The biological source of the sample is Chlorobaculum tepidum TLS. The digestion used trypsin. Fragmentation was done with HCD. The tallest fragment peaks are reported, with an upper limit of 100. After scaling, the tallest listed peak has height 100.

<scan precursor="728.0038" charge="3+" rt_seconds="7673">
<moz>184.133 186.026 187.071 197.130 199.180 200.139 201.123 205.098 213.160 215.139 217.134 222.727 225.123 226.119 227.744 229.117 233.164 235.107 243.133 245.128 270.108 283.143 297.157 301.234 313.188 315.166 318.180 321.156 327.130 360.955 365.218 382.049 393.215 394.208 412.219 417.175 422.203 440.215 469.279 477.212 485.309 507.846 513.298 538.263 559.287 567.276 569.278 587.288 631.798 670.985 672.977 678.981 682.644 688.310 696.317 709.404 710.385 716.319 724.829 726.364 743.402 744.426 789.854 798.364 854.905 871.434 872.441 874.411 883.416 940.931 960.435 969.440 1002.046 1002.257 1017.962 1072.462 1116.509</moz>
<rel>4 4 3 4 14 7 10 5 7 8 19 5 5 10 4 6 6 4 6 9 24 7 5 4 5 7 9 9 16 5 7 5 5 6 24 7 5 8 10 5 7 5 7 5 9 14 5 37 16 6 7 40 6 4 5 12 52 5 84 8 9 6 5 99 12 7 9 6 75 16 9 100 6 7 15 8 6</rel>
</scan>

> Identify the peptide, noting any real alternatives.
FPGDGLFGEEFNERPSGNGR
Est. probability: 99%
Next best: n/a

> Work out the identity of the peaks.
969.440 y18++ | 798.364 b14++ | 724.829 y13++ | 883.416 y16++ | 678.981 y19+++ | 587.288 b6 | 270.108 int PGD | 217.134 a2 | 940.931 y17++ | 631.798 y11++ | 327.130 int PGDG | 1017.962 y19++ | 567.276 y10++ | 854.905 y15++ | 872.441 y8 | 245.128 b2 | 559.287 a6 | 960.435 y18-H2O++ | 743.402 y7 | 318.180 int GLF | 726.364 y7-NH3 | 440.215 int PGDGL | 417.175 b4 | 1116.509 y10-NH3 | 874.411 y16-H2O++ | 696.317 y12++ | 789.854 b14-NH3++ | 205.098 int FG | 569.278 b6-H2O | 716.319 y13-NH3++ | 187.071 int GE